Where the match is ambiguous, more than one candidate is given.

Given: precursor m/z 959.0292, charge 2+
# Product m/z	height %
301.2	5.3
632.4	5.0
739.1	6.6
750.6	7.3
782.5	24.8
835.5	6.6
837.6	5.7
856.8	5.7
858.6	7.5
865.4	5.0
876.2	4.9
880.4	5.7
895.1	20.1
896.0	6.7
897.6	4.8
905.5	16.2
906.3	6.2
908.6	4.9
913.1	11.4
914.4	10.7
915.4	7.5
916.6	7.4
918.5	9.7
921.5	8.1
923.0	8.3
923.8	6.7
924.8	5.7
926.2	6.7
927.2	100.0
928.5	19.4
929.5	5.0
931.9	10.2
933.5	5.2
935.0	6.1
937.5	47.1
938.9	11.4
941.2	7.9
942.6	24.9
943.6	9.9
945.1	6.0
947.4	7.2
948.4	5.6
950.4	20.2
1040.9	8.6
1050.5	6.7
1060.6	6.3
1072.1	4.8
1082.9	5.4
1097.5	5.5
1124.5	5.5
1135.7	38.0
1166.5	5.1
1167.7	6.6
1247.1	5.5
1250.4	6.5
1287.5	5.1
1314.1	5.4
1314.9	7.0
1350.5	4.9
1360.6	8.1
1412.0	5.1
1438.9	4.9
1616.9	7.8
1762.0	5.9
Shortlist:
1) (+229.16)-APTPADPLWYEAK(+229.16)	90%
Chemical formula: C85[13C]8H139N17[15N]2O24
Calculated mass: 1916.0449 Da
Precursor error: -0.6 ppm
Share of listed intensity explained: 15%
Cleavages seen: 2 of 12
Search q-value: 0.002
Protein: Retinoic acid early-inducible protein 1-gamma (Raet1c, O08604)
Residues: 43-55
Observed mass: 1916.044 Da
Residues whose order the peaks leave open: P2-D6, P7-K13
What each peak is:
m/z 301.2: b1
m/z 782.5: b6
m/z 908.6: y5-NH3
m/z 950.4: prec-H2O 2+
m/z 1135.7: y7
m/z 1616.9: y12

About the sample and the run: The sample under study is from Mus musculus. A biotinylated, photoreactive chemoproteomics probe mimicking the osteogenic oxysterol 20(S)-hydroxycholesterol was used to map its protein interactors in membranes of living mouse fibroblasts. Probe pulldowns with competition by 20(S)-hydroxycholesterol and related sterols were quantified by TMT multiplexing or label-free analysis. Sample details: strain: NIH3T3; material: cell lysate; extract: biotinylated 20(S)-hydroxycholesterol probe pulldown; method: TMT10plex labelling, real-time search. Enzymatic digestion was performed using trypsin. The technique used to fragment the peptides was CID. Low-resolution MS/MS; allow 0.5 m/z on fragment masses.